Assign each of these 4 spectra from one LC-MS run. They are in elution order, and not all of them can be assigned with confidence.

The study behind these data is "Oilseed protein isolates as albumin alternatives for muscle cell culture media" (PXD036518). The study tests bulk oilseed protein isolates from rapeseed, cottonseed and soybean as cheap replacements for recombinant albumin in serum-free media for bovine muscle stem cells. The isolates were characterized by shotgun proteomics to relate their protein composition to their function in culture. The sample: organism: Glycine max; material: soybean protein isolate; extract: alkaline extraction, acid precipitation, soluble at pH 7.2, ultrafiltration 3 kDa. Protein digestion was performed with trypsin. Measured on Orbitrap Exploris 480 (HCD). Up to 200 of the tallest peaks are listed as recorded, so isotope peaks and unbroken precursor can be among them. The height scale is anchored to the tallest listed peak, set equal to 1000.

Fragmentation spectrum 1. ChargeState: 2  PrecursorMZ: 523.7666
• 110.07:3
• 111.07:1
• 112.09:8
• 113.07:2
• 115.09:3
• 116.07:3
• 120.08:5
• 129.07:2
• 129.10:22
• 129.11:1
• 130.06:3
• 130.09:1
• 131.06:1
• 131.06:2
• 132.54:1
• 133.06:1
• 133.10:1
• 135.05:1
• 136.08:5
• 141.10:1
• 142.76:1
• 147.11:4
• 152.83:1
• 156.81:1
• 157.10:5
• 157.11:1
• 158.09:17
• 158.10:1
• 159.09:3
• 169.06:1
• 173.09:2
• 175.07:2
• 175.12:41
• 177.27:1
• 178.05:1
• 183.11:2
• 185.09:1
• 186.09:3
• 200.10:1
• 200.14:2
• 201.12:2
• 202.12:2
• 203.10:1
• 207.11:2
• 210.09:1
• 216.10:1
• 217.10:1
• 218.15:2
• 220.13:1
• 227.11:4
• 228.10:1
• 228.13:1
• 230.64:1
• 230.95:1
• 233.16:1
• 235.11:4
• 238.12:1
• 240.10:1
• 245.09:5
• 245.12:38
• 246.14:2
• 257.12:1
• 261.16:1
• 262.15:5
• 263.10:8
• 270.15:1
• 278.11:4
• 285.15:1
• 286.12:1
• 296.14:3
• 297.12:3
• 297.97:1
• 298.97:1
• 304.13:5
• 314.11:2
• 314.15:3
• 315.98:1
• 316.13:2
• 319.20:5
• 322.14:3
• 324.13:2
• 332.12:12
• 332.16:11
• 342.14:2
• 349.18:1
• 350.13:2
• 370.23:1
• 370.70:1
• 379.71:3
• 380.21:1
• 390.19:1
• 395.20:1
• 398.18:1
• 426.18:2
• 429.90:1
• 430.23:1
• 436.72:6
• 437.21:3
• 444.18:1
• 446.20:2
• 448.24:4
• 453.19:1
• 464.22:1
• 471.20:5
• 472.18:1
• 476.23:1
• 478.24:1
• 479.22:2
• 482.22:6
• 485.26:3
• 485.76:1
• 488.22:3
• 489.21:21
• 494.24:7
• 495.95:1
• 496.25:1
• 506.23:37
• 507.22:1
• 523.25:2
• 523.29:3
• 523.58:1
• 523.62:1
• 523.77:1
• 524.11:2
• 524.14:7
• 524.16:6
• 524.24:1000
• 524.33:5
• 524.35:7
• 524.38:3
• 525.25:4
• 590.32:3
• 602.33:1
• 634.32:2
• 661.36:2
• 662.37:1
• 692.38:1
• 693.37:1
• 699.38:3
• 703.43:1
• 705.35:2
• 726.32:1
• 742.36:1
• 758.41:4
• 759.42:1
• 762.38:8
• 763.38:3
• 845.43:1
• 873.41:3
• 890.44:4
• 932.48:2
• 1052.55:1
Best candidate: GVQGAWETAK - 99%
Protein's organism: Glycine max; Observed mass: 1045.519 Da
Assigned peaks:
- 129.10: a2
- 130.09: y1-NH3
- 147.11: y1
- 157.10: b2
- 158.10: b2 isotope
- 159.09: W immonium
- 200.14: y2-H2O
- 201.12: y2-NH3
- 218.15: y2
- 285.15: b3
- 319.20: y3
- 395.20: b5-H2O
- 430.23: y4-H2O
- 436.72: y8-H2O 2+
- 437.21: y8-H2O 2+ isotope
- 448.24: y4
- 634.32: y5
- 705.35: y6
- 762.38: y7
- 763.38: y7 isotope
- 873.41: y8-NH3
- 890.44: y8

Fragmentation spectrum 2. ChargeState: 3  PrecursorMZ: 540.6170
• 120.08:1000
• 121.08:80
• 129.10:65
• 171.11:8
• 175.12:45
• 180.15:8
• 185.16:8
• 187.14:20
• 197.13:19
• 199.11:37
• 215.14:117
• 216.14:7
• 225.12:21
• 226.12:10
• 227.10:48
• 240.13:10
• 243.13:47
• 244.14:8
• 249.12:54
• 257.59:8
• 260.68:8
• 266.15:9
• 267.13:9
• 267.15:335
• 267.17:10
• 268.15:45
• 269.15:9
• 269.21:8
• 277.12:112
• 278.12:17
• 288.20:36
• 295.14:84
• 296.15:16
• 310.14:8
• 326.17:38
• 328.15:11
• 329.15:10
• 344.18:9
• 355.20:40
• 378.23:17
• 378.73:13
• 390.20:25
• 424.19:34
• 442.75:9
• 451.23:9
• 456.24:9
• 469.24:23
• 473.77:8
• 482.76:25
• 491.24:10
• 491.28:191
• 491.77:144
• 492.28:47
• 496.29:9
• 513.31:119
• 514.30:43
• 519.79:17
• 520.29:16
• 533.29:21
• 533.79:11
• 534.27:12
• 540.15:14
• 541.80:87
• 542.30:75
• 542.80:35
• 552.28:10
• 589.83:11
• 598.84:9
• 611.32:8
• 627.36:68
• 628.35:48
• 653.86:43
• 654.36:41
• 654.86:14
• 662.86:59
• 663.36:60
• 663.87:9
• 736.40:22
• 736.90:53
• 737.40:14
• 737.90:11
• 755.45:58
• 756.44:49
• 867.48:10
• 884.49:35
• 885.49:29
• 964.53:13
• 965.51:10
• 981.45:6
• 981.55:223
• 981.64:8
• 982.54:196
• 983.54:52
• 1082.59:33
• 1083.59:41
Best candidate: none found
Observed mass: 1618.829 Da

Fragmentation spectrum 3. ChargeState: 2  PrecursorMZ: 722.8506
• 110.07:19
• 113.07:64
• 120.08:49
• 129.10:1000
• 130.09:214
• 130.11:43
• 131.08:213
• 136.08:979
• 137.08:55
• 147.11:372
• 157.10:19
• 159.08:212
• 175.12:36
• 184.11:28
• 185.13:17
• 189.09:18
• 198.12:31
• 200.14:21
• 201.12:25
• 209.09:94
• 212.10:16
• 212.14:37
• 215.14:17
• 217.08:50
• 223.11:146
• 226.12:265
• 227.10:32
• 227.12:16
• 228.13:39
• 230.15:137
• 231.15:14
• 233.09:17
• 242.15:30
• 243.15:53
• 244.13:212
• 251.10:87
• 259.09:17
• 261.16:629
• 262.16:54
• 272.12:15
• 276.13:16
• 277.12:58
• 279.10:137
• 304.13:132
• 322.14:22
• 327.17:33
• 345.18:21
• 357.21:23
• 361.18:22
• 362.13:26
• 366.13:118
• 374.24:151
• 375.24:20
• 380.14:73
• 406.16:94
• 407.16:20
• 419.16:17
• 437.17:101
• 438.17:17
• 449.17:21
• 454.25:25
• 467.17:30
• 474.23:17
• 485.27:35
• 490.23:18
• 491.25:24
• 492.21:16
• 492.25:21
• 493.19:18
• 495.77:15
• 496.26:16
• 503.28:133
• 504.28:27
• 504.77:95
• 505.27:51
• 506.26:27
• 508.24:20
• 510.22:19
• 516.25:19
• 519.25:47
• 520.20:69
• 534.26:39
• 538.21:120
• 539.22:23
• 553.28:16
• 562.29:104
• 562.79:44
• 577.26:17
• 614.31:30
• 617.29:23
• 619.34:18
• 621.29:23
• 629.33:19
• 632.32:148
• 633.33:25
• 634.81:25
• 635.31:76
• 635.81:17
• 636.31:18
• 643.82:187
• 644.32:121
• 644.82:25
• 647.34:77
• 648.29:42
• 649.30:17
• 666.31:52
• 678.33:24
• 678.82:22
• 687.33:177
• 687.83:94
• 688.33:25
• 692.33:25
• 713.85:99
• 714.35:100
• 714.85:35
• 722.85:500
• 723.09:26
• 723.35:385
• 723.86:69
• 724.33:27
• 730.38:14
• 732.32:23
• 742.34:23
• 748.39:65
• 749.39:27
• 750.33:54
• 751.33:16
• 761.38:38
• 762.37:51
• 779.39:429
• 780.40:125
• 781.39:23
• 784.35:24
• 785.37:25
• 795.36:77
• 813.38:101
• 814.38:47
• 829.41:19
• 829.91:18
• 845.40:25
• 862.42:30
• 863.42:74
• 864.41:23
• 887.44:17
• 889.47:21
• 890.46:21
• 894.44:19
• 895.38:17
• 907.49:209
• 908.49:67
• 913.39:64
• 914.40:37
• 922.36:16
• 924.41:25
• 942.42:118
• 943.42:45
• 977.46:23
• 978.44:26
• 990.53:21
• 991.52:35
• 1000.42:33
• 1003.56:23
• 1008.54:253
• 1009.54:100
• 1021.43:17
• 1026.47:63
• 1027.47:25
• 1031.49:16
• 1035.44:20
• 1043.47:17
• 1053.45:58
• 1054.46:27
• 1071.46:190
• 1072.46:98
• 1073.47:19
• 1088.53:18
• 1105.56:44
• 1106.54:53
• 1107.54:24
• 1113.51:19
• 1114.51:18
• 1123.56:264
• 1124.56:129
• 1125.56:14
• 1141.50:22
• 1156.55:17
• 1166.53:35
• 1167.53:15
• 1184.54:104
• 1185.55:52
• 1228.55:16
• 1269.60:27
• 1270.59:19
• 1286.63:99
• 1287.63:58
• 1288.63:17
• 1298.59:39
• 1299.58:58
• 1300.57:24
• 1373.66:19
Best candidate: ASYDTKFEEINK - 99%
Observed mass: 1443.687 Da
Assigned peaks:
- 120.08: F immonium
- 129.10: y1-H2O
- 130.09: y1-NH3
- 130.11: y1-H2O isotope
- 131.08: a2
- 136.08: Y immonium
- 137.08: Y immonium isotope
- 147.11: y1
- 159.08: b2
- 189.09: internal DT-CO
- 200.14: internal IN-CO
- 212.14: internal TK-H2O
- 217.08: internal DT
- 223.11: internal SY-CO
- 228.13: internal IN
- 230.15: internal TK
- 231.15: internal TK isotope
- 233.09: internal SY-H2O
- 243.15: y2-H2O
- 244.13: y2-NH3
- 251.10: internal SY
- 259.09: internal EE
- 261.16: y2
- 262.16: y2 isotope
- 277.12: internal FE
- 279.10: internal YD
- 304.13: b3-H2O
- 322.14: b3
- 327.17: internal DTK-H2O
- 345.18: internal DTK
- 357.21: y3-NH3
- 362.13: internal YDT-H2O
- 366.13: internal SYD
- 374.24: y3
- 375.24: y3 isotope
- 380.14: internal YDT
- 406.16: internal FEE
- 407.16: internal FEE isotope
- 419.16: b4-H2O
- 437.17: b4
- 438.17: b4 isotope
- 454.25: y7 2+
- 467.17: internal SYDT
- 485.27: y4-H2O
- 492.25: internal DTKF
- 495.77: y8-H2O 2+
- 496.26: y8-H2O 2+ isotope
- 503.28: y4
- 504.28: y4 isotope
- 504.77: y8 2+
- 505.27: y8 2+ isotope
- 506.26: internal TKFE
- 508.24: internal YDTK
- 510.22: a5
- 519.25: internal FEEI
- 520.20: b5-H2O
- 534.26: internal KFEE
- 538.21: b5
- 539.22: b5 isotope
- 553.28: y9-H2O 2+
- 562.29: y9 2+
- 562.79: y9 2+ isotope
- 614.31: y5-H2O
- 632.32: y5
- 633.33: y5 isotope
- 634.81: y10-H2O 2+
- 635.31: y10-NH3 2+
- 635.81: y10-NH3 2+ isotope
- 636.31: y10-NH3 2+ 2nd isotope
- 643.82: y10 2+
- 644.32: y10 2+ isotope
- 644.82: y10 2+ 2nd isotope
- 648.29: b6-H2O
- 649.30: b6-H2O isotope
- 666.31: b6
- 678.33: y11-H2O 2+
- 687.33: y11 2+
- 687.83: y11 2+ isotope
- 688.33: y11 2+ 2nd isotope
- 713.85: precursor-H2O 2+
- 714.35: precursor-H2O 2+ isotope
- 714.85: precursor-H2O 2+ 2nd isotope
- 722.85: precursor 2+
- 723.35: precursor 2+ isotope
- 723.86: precursor 2+ 2nd isotope
- 761.38: y6-H2O
- 762.37: y6-NH3
- 779.39: y6
- 780.40: y6 isotope
- 781.39: y6 2nd isotope
- 795.36: b7-H2O
- 813.38: b7
- 814.38: b7 isotope
- 889.47: y7-H2O
- 890.46: y7-NH3
- 907.49: y7
- 908.49: y7 isotope
- 924.41: b8-H2O
- 942.42: b8
- 943.42: b8 isotope
- 990.53: y8-H2O
- 1008.54: y8
- 1009.54: y8 isotope
- 1043.47: a9
- 1053.45: b9-H2O
- 1054.46: b9-H2O isotope
- 1071.46: b9
- 1072.46: b9 isotope
- 1073.47: b9 2nd isotope
- 1105.56: y9-H2O
- 1106.54: y9-NH3
- 1107.54: y9-NH3 isotope
- 1123.56: y9
- 1124.56: y9 isotope
- 1125.56: y9 2nd isotope
- 1156.55: a10
- 1166.53: b10-H2O
- 1167.53: b10-H2O isotope
- 1184.54: b10
- 1185.55: b10 isotope
- 1269.60: y10-NH3
- 1270.59: a11
- 1286.63: y10
- 1287.63: y10 isotope
- 1288.63: y10 2nd isotope
- 1298.59: b11
- 1373.66: y11

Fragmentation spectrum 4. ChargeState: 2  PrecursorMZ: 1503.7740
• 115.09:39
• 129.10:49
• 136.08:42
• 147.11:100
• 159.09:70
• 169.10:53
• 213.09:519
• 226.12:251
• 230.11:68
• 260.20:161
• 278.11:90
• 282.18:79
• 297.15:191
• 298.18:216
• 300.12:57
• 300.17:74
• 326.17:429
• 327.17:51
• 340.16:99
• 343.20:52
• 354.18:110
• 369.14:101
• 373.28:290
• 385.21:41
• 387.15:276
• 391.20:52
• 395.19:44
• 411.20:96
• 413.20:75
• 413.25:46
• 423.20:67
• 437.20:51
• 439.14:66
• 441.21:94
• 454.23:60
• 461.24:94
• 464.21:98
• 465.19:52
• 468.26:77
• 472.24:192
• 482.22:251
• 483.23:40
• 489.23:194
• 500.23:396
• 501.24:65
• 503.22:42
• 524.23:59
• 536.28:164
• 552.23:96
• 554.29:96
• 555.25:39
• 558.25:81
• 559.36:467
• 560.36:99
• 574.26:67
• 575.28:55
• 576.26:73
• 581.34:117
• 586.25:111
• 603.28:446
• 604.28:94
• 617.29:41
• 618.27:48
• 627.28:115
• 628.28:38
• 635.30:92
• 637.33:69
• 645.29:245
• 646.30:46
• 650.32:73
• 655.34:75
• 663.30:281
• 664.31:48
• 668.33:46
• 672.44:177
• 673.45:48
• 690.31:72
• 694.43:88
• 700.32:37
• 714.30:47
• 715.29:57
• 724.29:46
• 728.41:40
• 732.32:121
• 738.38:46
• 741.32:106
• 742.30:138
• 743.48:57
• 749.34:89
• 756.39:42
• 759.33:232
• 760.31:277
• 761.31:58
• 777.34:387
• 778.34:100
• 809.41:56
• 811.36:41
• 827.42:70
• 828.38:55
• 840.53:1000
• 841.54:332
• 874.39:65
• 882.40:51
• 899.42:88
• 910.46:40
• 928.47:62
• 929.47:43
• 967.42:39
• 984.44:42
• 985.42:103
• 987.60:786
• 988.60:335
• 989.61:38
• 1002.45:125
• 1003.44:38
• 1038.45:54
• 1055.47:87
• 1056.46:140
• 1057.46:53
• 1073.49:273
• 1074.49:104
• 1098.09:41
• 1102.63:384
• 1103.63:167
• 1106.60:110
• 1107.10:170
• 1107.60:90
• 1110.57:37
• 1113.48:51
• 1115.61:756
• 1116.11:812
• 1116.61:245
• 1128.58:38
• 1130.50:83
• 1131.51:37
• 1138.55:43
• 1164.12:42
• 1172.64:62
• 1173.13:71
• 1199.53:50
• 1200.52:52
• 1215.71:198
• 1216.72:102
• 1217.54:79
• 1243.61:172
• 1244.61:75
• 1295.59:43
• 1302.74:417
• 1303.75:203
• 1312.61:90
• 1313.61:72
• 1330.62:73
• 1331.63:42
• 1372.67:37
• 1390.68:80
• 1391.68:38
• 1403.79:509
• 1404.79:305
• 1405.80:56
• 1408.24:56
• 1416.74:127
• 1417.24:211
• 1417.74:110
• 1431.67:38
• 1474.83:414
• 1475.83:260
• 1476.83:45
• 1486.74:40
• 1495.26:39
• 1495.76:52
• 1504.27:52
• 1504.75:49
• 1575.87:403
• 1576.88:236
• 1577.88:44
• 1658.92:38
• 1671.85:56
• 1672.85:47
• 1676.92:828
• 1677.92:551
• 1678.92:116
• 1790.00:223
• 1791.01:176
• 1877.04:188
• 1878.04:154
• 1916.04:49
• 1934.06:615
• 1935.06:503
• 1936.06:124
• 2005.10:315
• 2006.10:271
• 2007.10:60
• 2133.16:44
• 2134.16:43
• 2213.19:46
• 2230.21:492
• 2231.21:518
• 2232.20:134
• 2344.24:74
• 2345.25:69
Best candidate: SSPDIYNPQAGSITTATSLDFPALWLLK - 99%
Protein's organism: Glycine max; Observed mass: 3005.533 Da
Assigned peaks:
- 129.10: y1-H2O
- 136.08: Y immonium
- 147.11: y1
- 159.09: W immonium
- 169.10: internal PA
- 213.09: internal PD
- 226.12: internal PQ
- 260.20: y2
- 278.11: internal YN
- 282.18: internal PAL
- 297.15: internal PQA
- 300.12: internal SPD
- 300.17: internal LW
- 326.17: internal PDI
- 327.17: internal PDI isotope
- 340.16: internal NPQ
- 354.18: internal PQAG
- 369.14: b4-H2O
- 373.28: y3
- 387.15: b4
- 391.20: internal IYN
- 411.20: internal NPQA
- 413.20: internal SPDI
- 413.25: internal LWL
- 441.21: internal PQAGS
- 468.26: internal PALW
- 472.24: a5
- 482.22: b5-H2O
- 483.23: b5-H2O isotope
- 489.23: internal PDIY
- 500.23: b5
- 501.24: b5 isotope
- 503.22: internal YNPQ
- 554.29: internal PQAGSI
- 559.36: y4
- 560.36: y4 isotope
- 581.34: internal PALWL
- 603.28: internal PDIYN
- 604.28: internal PDIYN isotope
- 635.30: a6
- 645.29: b6-H2O
- 646.30: b6-H2O isotope
- 663.30: b6
- 672.44: y5
- 673.45: y5 isotope
- 694.43: internal PALWLL
- 700.32: internal PDIYNP
- 743.48: y6
- 749.34: a7
- 759.33: b7-H2O
- 760.31: b7-NH3
- 761.31: b7-NH3 isotope
- 777.34: b7
- 778.34: b7 isotope
- 840.53: y7
- 841.54: y7 isotope
- 874.39: b8
- 984.44: b9-H2O
- 985.42: b9-NH3
- 987.60: y8
- 988.60: y8 isotope
- 989.61: y8 2nd isotope
- 1002.45: b9
- 1055.47: b10-H2O
- 1056.46: b10-NH3
- 1057.46: b10-NH3 isotope
- 1073.49: b10
- 1074.49: b10 isotope
- 1102.63: y9
- 1103.63: y9 isotope
- 1106.60: y21-H2O 2+
- 1107.10: y21-NH3 2+
- 1107.60: y21-NH3 2+ isotope
- 1113.48: b11-NH3
- 1115.61: y21 2+
- 1116.11: y21 2+ isotope
- 1116.61: y21 2+ 2nd isotope
- 1130.50: b11
- 1131.51: b11 isotope
- 1164.12: y22-NH3 2+
- 1172.64: y22 2+
- 1173.13: y22 2+ isotope
- 1199.53: b12-H2O
- 1200.52: b12-NH3
- 1215.71: y10
- 1216.72: y10 isotope
- 1217.54: b12
- 1302.74: y11
- 1303.75: y11 isotope
- 1312.61: b13-H2O
- 1313.61: b13-H2O isotope
- 1330.62: b13
- 1331.63: b13 isotope
- 1403.79: y12
- 1404.79: y12 isotope
- 1405.80: y12 2nd isotope
- 1408.24: y26-NH3 2+
- 1416.74: y26 2+
- 1417.24: y26 2+ isotope
- 1417.74: y26 2+ 2nd isotope
- 1431.67: b14
- 1474.83: y13
- 1475.83: y13 isotope
- 1476.83: y13 2nd isotope
- 1495.26: precursor-NH3 2+
- 1495.76: precursor-NH3 2+ isotope
- 1575.87: y14
- 1576.88: y14 isotope
- 1577.88: y14 2nd isotope
- 1658.92: y15-H2O
- 1676.92: y15
- 1677.92: y15 isotope
- 1678.92: y15 2nd isotope
- 1790.00: y16
- 1791.01: y16 isotope
- 1877.04: y17
- 1878.04: y17 isotope
- 1916.04: y18-H2O
- 1934.06: y18
- 1935.06: y18 isotope
- 1936.06: y18 2nd isotope
- 2005.10: y19
- 2006.10: y19 isotope
- 2007.10: y19 2nd isotope
- 2133.16: y20
- 2134.16: y20 isotope
- 2213.19: y21-NH3
- 2230.21: y21
- 2231.21: y21 isotope
- 2232.20: y21 2nd isotope
- 2344.24: y22
- 2345.25: y22 isotope